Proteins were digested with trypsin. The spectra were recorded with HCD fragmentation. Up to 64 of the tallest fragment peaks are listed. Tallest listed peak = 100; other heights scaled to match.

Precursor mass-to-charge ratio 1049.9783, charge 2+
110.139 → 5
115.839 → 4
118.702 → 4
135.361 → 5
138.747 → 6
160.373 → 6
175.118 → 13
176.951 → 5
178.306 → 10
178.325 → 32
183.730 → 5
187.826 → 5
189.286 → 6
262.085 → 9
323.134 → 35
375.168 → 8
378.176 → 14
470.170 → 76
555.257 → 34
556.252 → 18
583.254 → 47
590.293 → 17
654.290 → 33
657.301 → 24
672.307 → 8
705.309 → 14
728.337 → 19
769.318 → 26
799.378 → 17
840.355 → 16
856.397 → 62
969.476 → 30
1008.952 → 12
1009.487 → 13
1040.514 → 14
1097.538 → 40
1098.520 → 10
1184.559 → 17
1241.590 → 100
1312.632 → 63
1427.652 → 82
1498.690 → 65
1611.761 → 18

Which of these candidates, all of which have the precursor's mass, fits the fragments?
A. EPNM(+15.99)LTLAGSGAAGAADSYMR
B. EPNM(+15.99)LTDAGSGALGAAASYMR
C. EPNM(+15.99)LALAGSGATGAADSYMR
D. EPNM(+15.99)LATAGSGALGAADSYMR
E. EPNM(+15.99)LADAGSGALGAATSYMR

Which one? E, EPNM(+15.99)LADAGSGALGAATSYMR.

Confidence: 99%
Explained peaks: 175.12 [y1]; 262.09 [internal NM(+15.99)]; 323.13 [b3-H2O]; 375.17 [internal NM(+15.99)L]; 470.17 [b4-H2O]; 556.25 [y4]; 583.25 [b5-H2O]; 654.29 [b6-H2O]; 657.30 [y5]; 672.31 [b6]; 728.34 [y6]; 769.32 [b7-H2O]; 799.38 [y7]; 840.36 [b8-H2O]; 856.40 [y8]; 969.48 [y9]; 1040.51 [y10]; 1097.54 [y11]; 1184.56 [y12]; 1241.59 [y13]; 1312.63 [y14]; 1427.65 [y15]; 1498.69 [y16]; 1611.76 [y17]